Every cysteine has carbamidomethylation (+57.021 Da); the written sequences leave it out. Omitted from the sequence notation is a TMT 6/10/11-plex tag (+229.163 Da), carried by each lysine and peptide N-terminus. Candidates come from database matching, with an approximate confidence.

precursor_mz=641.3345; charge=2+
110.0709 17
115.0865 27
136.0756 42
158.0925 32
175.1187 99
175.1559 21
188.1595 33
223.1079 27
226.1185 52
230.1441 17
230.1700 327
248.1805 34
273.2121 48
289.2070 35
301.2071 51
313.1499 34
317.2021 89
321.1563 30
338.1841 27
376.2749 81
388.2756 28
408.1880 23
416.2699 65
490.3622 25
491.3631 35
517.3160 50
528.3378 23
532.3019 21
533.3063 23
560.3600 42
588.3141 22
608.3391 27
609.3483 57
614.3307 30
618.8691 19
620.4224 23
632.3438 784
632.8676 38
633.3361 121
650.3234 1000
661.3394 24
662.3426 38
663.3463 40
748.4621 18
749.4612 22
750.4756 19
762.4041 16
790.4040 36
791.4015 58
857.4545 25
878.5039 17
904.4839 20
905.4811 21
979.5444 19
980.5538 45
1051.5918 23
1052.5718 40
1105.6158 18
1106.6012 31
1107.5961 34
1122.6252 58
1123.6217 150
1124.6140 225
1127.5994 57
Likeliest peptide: SVTDPQSYR (secure, 99%)
Modifications: only the fixed ones | Calculated monoisotopic mass: 1280.6564 Da | Bond coverage: 7 of 8 | From protein: Mitochondrial 2-oxodicarboxylate carrier (Slc25a21, Q8BZ09) | Residues: 45-53 | Taxon: Mus musculus | Precursor neutral mass: 1280.654 Da
Annotation: 136.08 (Y immonium), 158.09 (y_1-NH3+), 175.12 (y_1+), 226.12 (internal PQ), 230.17 (intact tag), 289.21 (a_1+), 313.15 (internal PQS), 317.20 (b_1+), 321.16 (y_2-NH3+), 338.18 (y_2+), 388.28 (a_2+), 408.19 (y_3-NH3+), 416.27 (b_2+), 517.32 (b_3+), 614.33 (b_4-H2O+), 632.34 (b_4+), 650.32 (y_5+), 857.45 (b_6+)

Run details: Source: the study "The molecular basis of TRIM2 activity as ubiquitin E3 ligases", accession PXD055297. The study's record names Homo sapiens and Mus musculus. Sample conditions: method: TMT isobaric labelling, high pH reversed-phase fractionation, nanoLC-MS/MS DDA; fraction: fraction 7. Digestion of the proteins employed trypsin. Peptides were fragmented with HCD.